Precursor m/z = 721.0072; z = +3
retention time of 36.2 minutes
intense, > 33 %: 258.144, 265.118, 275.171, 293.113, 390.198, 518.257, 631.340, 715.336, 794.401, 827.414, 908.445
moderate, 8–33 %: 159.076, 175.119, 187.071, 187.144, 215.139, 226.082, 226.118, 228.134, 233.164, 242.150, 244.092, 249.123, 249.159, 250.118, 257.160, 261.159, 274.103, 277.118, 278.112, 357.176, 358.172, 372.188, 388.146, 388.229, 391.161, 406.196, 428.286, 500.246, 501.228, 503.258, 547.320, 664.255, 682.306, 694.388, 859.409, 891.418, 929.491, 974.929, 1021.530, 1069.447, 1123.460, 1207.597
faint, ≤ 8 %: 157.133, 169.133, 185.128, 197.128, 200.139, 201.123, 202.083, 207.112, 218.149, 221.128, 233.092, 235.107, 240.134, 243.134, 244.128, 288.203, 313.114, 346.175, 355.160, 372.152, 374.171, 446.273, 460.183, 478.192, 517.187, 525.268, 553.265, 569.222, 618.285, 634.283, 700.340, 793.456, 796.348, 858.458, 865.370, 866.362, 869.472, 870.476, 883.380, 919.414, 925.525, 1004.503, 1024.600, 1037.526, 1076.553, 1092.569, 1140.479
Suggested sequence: YEIFENSADAINYLQDQK
Probability correct: 0.99
Molecular formula: C96H141N23O34
Mass error: -0.6 ppm
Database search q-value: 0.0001
Protein's organism: Acetivibrio thermocellus
Fragment annotation:
157.133: AI-28 internal
159.076: SA internal
185.128: AI internal
187.071: AD internal
200.139: IN-28 internal
202.083: NS internal
215.139: EI-28 internal
226.082: EN-18 internal
228.134: IN internal
233.164: IF-28 internal
242.150: LQ internal
243.134: EI internal
244.092: EN internal
249.123: FE-28 internal
250.118: NY-28 internal
257.160: y2-18
258.144: y2-17
261.159: IF internal
265.118: a2
274.103: SAD internal
275.171: y2
277.118: FE internal
278.112: NY internal
293.113: b2
357.176: LQD internal
372.152: QDQ internal
372.188: y3-18
388.146: NSAD internal
390.198: y3
391.161: FEN internal
406.196: b3
478.192: FENS internal
500.246: y4-18
501.228: y4-17
518.257: y4
525.268: a4
553.265: b4
631.340: y5
682.306: b5
715.336: precursor-17(3+)
794.401: y6
796.348: b6
865.370: b7-18
866.362: b7-17
883.380: b7
891.418: y7-17
908.445: y7
1004.503: y8-17
1021.530: y8
1069.447: b9
1092.569: y9
1123.460: b10-17
1140.479: b10
1207.597: y10

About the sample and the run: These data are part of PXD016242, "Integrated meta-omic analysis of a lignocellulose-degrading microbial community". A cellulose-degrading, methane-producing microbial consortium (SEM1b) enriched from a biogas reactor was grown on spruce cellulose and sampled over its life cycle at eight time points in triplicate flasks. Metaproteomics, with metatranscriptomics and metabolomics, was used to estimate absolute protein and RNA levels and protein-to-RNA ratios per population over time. Protease used: trypsin. MS/MS on Q Exactive, fragmentation by HCD.